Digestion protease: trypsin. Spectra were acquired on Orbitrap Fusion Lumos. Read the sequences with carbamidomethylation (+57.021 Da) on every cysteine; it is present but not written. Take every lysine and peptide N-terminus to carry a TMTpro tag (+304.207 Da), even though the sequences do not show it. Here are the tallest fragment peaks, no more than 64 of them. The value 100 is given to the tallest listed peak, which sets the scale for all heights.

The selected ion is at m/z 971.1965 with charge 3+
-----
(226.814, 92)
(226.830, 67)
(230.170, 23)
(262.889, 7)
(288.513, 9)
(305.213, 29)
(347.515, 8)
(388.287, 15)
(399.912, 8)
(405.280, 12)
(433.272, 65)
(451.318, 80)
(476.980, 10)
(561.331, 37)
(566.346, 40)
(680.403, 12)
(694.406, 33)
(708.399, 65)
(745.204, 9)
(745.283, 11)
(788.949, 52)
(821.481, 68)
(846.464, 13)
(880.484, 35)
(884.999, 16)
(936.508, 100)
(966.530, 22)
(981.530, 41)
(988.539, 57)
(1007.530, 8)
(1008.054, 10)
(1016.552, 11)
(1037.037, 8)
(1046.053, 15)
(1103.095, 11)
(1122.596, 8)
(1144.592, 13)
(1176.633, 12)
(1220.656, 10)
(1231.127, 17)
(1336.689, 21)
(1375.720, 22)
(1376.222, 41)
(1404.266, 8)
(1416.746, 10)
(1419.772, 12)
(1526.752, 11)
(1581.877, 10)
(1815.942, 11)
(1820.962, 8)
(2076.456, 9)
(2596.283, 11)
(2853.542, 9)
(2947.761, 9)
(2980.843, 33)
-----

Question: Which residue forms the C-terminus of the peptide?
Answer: Lysine (K).

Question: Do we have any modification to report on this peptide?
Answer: Yes, it bears deamidation on N5.

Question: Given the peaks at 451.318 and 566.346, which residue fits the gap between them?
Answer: Spacing 115.028 -> aspartate (D), residue mass 115.027.

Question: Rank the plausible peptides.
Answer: QQFLN(+0.98)GQVDKYTWQDK (very high, 99%)

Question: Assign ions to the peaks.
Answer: 305.213 tag ion, 405.280 a1, 433.272 b1, 451.318 y1, 561.331 b2, 566.346 y2, 680.403 a3, 694.406 y3, 708.399 b3, 788.949 y7 2+, 821.481 b4, 846.464 y8 2+, 880.484 y4, 936.508 b5, 981.530 y5, 988.539 y11 2+, 1016.552 b12 2+, 1037.037 y12-H2O 2+, 1046.053 y12 2+, 1144.592 y6, 1220.656 b8, 1231.127 b15 2+

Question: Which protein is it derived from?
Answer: Lipopolysaccharide biosynthesis protein (rffA, Q6MLY2), residues 214 to 229.

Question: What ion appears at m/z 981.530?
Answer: Ion: y5. m/z: 981.530. Corresponds to the last 5 residues (TWQDK), charge 1+.

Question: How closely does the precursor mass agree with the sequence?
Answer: Computed m/z 971.1972, giving -0.7 ppm error.